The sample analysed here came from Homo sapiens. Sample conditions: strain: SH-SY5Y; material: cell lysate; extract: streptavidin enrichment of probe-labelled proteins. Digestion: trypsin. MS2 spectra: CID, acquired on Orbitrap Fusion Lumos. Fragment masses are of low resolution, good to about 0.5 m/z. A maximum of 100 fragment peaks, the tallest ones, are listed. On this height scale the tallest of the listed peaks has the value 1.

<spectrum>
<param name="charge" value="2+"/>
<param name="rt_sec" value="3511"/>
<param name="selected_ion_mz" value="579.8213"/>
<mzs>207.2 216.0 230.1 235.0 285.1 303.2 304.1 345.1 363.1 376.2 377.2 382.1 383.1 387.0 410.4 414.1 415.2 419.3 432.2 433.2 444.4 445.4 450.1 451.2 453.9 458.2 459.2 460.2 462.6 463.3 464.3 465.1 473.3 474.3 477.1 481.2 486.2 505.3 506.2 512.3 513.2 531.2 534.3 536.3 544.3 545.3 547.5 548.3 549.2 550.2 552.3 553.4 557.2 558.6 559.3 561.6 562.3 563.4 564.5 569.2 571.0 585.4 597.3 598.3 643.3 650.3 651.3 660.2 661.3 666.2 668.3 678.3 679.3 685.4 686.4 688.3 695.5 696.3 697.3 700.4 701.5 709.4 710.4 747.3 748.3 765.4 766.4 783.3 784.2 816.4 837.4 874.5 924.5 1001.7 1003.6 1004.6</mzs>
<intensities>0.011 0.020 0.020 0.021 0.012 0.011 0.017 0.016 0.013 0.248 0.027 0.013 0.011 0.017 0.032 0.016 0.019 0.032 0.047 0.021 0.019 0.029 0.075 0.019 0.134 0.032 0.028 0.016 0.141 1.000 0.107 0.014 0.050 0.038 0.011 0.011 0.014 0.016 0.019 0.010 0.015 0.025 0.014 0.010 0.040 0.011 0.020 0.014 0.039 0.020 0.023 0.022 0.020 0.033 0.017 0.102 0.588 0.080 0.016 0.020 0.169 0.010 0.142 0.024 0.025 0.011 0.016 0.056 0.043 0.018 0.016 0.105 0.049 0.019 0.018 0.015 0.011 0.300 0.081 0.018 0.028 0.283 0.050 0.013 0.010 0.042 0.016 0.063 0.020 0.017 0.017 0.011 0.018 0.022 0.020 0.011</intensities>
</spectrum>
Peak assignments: y1 +K[+229.1629] at 376.2; y2 +S at 463.3; y3 +V at 562.3; y4 +F at 709.4; y5++ +Q at 419.3; y6++ +S at 462.6; b2 +FS at 235.0; b4 +SQ at 450.1; b5 +F at 597.3; b6 +V at 696.3; b7 +S at 783.3; y3-H2O at 544.3; y6-H2O++ at 453.9; b4-H2O at 432.2; b6-H2O at 678.3; b7-H2O at 765.4; precursor-H2O++ at 571.0; y1 isotope at 377.2; b4 isotope at 451.2; y2 isotope at 464.3; y3 isotope at 563.4; b5 isotope at 598.3; b6 isotope at 697.3; y4 isotope at 710.4; b7 isotope at 784.2
Proposed peptides:
1) FSSQFVSK[+229.1629] (prob. 99%)
Modifications: a TMT 6/10/11-plex tag on K8
Chemical formula: C51[13C]4H84N11[15N]O15
Calculated mass: 1157.6284 Da
Precursor mass error: -0.3 ppm
Share of listed intensity explained: 72%
Bond coverage: 6 of 7
Species: Homo sapiens
Residues whose order the peaks leave open: F1-S2